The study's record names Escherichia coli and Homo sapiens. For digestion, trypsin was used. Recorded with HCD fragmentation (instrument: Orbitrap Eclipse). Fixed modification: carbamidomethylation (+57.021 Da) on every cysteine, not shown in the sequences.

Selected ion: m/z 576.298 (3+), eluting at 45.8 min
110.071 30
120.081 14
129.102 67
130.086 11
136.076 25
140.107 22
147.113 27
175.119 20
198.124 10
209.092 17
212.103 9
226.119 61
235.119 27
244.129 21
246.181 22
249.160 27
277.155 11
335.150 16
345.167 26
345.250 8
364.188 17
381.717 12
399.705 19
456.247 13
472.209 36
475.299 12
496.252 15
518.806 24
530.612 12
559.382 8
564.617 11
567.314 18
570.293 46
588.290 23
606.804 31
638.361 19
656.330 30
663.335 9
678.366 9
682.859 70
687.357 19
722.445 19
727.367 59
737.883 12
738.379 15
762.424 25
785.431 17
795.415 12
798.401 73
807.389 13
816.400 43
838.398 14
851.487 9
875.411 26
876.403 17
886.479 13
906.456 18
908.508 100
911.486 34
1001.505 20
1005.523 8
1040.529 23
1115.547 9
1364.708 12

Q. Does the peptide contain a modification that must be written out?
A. Yes, list propionylation on K12.

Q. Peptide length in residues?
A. It has 15 residues.

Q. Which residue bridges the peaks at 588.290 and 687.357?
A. Difference 99.067, in line with valine (V) (residue mass 99.068).

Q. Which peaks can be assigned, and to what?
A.
ion	m/z
y1 +R	175.119
y2 +C	335.150
y3 +H	472.209
y4 +K(prop)	656.330
y5 +A	727.367
y5²⁺	364.188
y6 +A	798.401
y6²⁺	399.705
y7 +L	911.486
y7²⁺	456.247
y8 +E	1040.529
y12	1364.708
y12²⁺	682.859
y14²⁺ +PQ	795.415
y14³⁺	530.612
b2 +HP	235.119
b6	588.290
b7 +V	687.357
b8 +E	816.400
y13-H2O²⁺	737.883
y13-NH3²⁺	738.379
b3-H2O	345.167
int. PQ-CO	198.124
int. PQ	226.119
int. PGAVEL	567.314
imm H	110.071

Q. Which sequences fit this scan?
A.
1. HPQPGAVELAAK(prop)HCR [90%]